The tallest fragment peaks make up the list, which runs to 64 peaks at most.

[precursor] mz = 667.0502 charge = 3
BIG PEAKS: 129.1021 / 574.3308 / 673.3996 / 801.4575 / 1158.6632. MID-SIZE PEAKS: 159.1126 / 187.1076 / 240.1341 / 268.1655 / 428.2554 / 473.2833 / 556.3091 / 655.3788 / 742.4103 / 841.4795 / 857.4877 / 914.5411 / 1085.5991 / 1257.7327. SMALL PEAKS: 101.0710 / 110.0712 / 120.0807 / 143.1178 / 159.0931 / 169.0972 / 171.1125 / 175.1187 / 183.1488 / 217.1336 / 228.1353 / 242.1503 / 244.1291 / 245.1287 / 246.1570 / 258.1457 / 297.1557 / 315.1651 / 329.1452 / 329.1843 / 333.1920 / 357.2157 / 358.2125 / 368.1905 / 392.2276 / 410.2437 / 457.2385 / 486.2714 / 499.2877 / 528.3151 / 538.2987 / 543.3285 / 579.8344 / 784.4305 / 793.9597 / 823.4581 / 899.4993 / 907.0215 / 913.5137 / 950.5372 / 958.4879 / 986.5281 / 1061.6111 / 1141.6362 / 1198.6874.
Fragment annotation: y1 (175.1187), y2 (246.1570), y4 (473.2833), y5 (574.3308), y6 (673.3996), y7 (801.4575), y8 (914.5411), y9 (1061.6111), y10 (1158.6632), y10 2+ (579.8344), y11 (1257.7327), y16 2+ (857.4877), y17 2+ (907.0215), y18 2+ (950.5372), b2 (187.1076), b8 (742.4103), b9 (841.4795), b11 (1085.5991), b12 (1198.6874), y7-NH3 (784.4305), y7-H2O 2+ (392.2276), y10-NH3 (1141.6362), b2-H2O (169.0972), b3-H2O (268.1655), a2 (159.1126), int PF-CO (217.1336), int QV (228.1353), int EK-H2O (240.1341), int IQ (242.1503), int SVG (244.1291), int PF (245.1287), int EK (258.1457), int VTN-H2O (297.1557), int VTN (315.1651), int GAAE (329.1452), int AEK (329.1843), int EKV (357.2157), int PFI (358.2125), int PFIQ (486.2714), immonium Q (101.0710), immonium F (120.0807)
Candidate: VSVGAAEKVPFIQVTNLAR
Match confidence: confident
Alternatives: -
Calculated mass: 1998.1262 Da; Backbone bonds with an ion: 13 of 18; Organism: Akkermansia muciniphila; Residues whose order the peaks leave open: G4-K8, N16-L17

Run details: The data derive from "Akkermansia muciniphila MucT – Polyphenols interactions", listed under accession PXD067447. The specimen is from Akkermansia muciniphila ATCC BAA-835. The protease used was trypsin. The instrument in this experiment was Orbitrap Exploris 480; ions were fragmented by HCD.